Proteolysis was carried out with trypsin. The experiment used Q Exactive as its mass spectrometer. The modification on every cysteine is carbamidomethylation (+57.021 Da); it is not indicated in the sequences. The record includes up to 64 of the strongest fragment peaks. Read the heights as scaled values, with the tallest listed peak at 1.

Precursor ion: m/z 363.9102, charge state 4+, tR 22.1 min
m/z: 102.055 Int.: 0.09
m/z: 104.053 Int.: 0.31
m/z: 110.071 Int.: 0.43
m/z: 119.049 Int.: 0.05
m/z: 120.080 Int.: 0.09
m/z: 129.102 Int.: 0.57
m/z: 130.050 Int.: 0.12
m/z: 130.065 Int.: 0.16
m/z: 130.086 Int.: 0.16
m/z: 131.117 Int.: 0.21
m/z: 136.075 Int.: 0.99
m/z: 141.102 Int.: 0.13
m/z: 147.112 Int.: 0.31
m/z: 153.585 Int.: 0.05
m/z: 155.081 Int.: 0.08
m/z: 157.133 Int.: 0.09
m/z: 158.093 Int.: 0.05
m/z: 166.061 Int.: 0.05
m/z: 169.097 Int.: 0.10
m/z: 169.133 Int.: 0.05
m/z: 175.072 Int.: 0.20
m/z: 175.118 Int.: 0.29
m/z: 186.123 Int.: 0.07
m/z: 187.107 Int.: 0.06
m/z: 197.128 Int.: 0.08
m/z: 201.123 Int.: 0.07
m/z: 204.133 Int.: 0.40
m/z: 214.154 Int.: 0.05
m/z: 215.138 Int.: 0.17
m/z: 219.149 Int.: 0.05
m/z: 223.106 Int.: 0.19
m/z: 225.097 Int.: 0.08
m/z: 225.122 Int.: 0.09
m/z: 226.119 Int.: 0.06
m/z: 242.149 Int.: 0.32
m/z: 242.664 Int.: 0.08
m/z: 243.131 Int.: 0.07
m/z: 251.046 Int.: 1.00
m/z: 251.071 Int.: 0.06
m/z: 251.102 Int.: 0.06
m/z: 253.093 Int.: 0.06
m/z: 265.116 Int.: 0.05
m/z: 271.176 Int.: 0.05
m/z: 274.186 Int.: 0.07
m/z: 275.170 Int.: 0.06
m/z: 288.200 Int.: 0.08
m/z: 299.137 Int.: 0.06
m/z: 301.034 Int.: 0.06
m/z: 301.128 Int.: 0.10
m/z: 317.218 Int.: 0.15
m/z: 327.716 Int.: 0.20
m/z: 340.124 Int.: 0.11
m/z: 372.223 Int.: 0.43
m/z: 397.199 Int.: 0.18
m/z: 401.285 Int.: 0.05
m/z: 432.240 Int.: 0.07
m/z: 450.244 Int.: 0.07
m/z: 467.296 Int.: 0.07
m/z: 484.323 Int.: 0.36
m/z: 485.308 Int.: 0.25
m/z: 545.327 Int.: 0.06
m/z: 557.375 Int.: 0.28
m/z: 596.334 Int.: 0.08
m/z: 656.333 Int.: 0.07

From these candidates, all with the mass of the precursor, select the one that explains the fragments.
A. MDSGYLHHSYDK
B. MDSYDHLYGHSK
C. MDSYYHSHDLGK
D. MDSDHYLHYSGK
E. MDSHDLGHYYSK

The answer is C. Matched b and y ions: 1 for A, 1 for B, 6 for C, 2 for D and 1 for E.

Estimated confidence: firm
Ions assigned: {"136.075": "immonium Y", "129.102": "y1-H2O", "110.071": "immonium H", "204.133": "y2", "147.112": "y1", "104.053": "immonium M", "397.199": "y7^2", "130.086": "y1-NH3", "317.218": "y3", "340.124": "internal-SHD", "656.333": "y6", "432.240": "y4", "186.123": "y2-H2O", "187.107": "y2-NH3"}